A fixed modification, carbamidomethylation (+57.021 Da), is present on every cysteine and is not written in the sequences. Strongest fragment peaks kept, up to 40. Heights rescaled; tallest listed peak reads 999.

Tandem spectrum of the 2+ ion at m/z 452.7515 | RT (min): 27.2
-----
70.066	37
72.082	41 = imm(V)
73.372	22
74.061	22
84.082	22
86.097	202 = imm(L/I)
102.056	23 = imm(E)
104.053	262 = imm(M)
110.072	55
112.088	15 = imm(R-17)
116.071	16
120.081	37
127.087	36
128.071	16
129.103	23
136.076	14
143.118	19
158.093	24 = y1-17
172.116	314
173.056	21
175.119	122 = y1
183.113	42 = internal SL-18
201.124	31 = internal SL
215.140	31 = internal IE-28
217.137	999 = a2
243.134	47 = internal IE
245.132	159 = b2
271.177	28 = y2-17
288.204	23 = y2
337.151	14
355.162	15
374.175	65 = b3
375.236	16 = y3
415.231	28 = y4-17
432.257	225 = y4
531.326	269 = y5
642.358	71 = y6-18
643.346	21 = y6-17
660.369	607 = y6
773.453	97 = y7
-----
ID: MIEVGSLR
Est. probability: 0.99
PTMs: none; Bonds covered: 7 of 7; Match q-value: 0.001; Source protein: Ammonia monooxygenase, subunit A (amoA, A0A0S4KUL9); Protein positions: 203-210; Organism: Candidatus Nitrospira

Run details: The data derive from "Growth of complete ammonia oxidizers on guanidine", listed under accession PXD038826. The biological material was derived from Candidatus Nitrospira inopinata. Peptides were generated by digestion with trypsin. These are HCD spectra acquired on Q Exactive HF.